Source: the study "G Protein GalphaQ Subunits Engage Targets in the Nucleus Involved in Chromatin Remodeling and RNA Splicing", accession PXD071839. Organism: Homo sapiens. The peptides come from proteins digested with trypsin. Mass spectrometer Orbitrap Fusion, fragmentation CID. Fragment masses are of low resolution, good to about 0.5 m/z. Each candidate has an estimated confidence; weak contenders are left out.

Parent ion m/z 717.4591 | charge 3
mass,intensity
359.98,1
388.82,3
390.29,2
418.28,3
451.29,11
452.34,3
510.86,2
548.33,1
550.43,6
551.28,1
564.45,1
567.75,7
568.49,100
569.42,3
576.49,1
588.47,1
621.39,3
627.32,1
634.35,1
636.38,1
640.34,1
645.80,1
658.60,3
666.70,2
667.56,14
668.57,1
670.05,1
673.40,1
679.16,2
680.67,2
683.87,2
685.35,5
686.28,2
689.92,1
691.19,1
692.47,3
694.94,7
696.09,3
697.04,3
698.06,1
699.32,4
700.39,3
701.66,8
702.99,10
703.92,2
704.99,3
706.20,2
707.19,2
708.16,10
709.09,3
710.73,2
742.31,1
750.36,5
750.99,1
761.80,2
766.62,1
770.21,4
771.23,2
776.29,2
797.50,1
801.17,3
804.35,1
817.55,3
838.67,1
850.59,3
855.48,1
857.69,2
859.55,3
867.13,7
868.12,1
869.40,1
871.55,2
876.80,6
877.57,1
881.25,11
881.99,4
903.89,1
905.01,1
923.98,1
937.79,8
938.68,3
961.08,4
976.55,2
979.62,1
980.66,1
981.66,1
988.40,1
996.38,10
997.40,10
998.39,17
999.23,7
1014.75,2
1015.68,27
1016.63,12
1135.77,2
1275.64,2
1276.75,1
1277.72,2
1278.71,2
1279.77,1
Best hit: [+304.2071]-IGLK[+304.2071]DPTVPAVK[+304.2071]
Match probability: 0.99
Formula: C81[13C]21H175N17[15N]6O25
Theoretical neutral mass: 2149.3656 Da
Order not shown by the fragments: G2-D5, P6-T7, V8-P9
Peak assignments:
418.28  b1
451.29  y1
452.34  y1 iso1
550.43  y2
551.28  y2 iso1
568.49  b5(2+)
621.39  y3
667.56  b7(2+)
701.66  y4-17
708.16  b8-18(2+)
801.17  b10(2+)
817.55  y5
850.59  b11(2+)
867.13  y11(2+)
1015.68  y7
1016.63  y7 iso1